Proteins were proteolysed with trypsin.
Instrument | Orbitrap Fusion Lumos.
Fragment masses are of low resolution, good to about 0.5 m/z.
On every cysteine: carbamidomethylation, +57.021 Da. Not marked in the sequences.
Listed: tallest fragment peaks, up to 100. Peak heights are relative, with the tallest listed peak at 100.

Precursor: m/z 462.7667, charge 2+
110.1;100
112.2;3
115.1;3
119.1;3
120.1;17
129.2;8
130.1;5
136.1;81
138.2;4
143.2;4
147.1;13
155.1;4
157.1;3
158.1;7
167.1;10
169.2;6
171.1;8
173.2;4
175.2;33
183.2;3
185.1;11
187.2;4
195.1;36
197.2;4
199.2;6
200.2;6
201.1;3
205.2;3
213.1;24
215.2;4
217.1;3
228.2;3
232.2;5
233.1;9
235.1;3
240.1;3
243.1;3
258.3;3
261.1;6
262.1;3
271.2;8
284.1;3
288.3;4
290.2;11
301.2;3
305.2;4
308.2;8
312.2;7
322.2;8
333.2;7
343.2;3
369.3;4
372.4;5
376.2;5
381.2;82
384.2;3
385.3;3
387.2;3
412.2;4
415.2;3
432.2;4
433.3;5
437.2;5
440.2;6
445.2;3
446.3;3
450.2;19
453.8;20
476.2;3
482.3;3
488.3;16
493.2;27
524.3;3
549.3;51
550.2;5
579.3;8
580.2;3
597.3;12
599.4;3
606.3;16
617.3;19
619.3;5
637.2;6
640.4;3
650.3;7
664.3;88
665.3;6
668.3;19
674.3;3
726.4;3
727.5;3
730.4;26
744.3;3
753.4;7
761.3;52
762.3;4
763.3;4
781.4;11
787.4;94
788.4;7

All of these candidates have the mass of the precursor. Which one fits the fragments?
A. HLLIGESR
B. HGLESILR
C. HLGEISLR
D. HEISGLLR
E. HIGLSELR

B fits best. Matching the b and y ions to the spectrum gives 5 for A, 13 for B, 11 for C, 7 for D and 8 for E.

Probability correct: 0.99
Peak assignments: y1 (175.2), y2 (288.3), y4 (488.3), y5 (617.3), y6 (730.4), y7 (787.4), b2 (195.1), b3 (308.2), b4 (437.2), b5 (524.3), y1-H2O (157.1), y2-NH3 (271.2), y3-NH3 (384.2), y5-H2O (599.4), b3-H2O (290.2), b6-H2O (619.3), a2 (167.1), p-H2O++ (453.8), y7 isotope (788.4)